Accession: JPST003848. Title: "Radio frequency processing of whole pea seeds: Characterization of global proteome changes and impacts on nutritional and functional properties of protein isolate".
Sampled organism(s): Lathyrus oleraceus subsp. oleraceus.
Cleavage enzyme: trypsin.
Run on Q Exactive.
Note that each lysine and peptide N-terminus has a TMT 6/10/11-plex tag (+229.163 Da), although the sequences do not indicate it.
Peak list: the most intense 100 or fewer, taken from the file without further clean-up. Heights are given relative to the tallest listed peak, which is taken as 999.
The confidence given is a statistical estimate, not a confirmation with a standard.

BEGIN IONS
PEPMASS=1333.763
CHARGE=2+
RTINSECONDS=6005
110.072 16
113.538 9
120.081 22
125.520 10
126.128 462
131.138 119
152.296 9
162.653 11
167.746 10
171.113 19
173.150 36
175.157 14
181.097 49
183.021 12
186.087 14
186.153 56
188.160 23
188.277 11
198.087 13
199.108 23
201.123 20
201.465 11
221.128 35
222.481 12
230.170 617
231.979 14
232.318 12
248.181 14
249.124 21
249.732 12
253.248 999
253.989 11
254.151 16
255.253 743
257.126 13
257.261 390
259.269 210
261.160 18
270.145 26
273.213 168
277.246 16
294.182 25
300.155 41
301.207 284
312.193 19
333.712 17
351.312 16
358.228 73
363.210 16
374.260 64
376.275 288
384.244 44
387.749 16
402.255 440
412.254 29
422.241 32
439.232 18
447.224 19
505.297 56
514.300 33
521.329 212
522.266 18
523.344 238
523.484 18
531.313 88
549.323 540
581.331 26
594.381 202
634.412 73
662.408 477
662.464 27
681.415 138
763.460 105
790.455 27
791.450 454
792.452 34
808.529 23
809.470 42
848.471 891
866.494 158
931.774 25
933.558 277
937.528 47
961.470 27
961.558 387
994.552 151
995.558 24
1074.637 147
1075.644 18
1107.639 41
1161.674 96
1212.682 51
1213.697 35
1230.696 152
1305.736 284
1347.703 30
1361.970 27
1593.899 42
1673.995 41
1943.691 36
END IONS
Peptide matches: {"ATFLEGIISSLPTLGAGQSAFK": "confident"}
Calculated monoisotopic mass: 2665.5096 Da; Measured neutral mass: 2665.511 Da; Order taken from the database: S10-L11, P12-T13
Ion assignments: [(120.081, "Imm-F"), (126.128, "tag reporter"), (131.138, "tag reporter"), (171.113, "internal GI"), (181.097, "internal PT-18"), (186.087, "internal GQ"), (199.108, "internal PT"), (201.123, "internal IS"), (221.128, "internal TF-28"), (230.170, "cleaved tag"), (249.124, "internal TF"), (257.126, "internal AGQ"), (261.160, "internal FL"), (273.213, "a1"), (294.182, "internal LPT-18"), (300.155, "internal LEG"), (301.207, "b1"), (312.193, "internal LPT"), (374.260, "a2"), (376.275, "y1"), (384.244, "b2-18"), (402.255, "b2"), (447.224, "internal FLEG"), (521.329, "a3"), (523.344, "y2"), (531.313, "b3-18"), (549.323, "b3"), (594.381, "y3"), (634.412, "a4"), (662.408, "b4"), (681.415, "y4"), (763.460, "a5"), (791.450, "b5"), (792.452, "b5 13C"), (809.470, "y5"), (848.471, "b6"), (866.494, "y6"), (933.558, "a7"), (937.528, "y7"), (961.558, "b7"), (994.552, "y8"), (995.558, "y8 13C"), (1074.637, "b8"), (1075.644, "b8 13C"), (1107.639, "y9"), (1161.674, "b9"), (1230.696, "b10-18"), (1305.736, "y11")]